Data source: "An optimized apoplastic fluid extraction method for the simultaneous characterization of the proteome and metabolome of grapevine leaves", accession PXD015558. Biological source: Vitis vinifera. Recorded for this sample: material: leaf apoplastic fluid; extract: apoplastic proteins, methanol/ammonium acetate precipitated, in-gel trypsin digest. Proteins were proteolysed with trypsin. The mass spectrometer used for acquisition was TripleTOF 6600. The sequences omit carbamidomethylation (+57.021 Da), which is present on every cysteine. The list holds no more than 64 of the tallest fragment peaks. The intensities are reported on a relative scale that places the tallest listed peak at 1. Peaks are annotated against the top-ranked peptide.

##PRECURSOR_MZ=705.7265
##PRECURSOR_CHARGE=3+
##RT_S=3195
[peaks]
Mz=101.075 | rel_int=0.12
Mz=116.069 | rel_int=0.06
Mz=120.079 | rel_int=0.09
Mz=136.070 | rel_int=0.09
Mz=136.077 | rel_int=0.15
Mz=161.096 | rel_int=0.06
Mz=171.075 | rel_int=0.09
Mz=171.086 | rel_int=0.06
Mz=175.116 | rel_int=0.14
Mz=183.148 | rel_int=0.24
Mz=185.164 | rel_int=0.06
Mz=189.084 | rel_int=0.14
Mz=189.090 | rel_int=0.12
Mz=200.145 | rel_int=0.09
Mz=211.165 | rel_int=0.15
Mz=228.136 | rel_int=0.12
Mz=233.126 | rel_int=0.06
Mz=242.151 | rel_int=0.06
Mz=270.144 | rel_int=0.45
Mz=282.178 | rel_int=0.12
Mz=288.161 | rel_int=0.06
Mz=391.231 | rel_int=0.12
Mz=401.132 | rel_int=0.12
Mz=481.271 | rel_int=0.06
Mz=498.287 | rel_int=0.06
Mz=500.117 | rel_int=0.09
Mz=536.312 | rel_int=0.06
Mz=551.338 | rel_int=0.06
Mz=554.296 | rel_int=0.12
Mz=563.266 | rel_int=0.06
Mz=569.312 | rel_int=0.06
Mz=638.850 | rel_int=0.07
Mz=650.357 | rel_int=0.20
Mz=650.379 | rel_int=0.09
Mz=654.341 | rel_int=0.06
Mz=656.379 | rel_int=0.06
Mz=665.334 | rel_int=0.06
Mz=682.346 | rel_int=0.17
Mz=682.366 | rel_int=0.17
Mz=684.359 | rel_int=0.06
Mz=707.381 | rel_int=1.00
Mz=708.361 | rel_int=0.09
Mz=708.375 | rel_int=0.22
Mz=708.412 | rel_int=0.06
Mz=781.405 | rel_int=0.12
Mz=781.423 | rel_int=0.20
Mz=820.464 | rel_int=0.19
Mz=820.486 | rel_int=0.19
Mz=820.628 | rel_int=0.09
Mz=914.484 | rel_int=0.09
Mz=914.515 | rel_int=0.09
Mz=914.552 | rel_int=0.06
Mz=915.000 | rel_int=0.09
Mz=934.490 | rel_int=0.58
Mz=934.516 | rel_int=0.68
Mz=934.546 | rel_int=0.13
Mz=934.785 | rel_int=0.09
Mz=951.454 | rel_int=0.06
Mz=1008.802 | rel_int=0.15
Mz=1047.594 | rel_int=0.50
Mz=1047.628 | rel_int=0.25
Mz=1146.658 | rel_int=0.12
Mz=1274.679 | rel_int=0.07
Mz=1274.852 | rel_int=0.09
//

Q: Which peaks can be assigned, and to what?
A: 175.116 [y1 +R], 536.312 [y4 +YVV], 650.357 [y5 +N], 707.381 [y6 +G], 820.464 [y7 +I], 934.516 [y8 +N], 1047.594 [y9 +L], 1146.658 [y10 +V], 1274.679 [y11 +Q], 914.515 [y17(2+)], 189.084 [b2 +TS], 288.161 [b3 +V], 498.287 [b5 +PI], 569.312 [b6 +A], 656.379 [b7 +S], 171.075 [b2-H2O], 270.144 [b3-H2O], 551.338 [b6-H2O], 951.454 [b10-H2O], 161.096 [a2], 228.136 [int QV], 282.178 [int PIA], 554.296 [int PIASGQ], 136.077 [immonium Y], 708.375 [y6+i]

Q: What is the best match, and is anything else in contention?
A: TSVPIASGQQVLNIGNYVVR (prob. 0.99)

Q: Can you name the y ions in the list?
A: y1, y4, y5, y6, y7, y8, y9, y10, y11 and y17.

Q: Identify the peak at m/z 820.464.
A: m/z: 820.464 | Ion: y7 | Description: the last 7 residues (IGNYVVR), charge 1+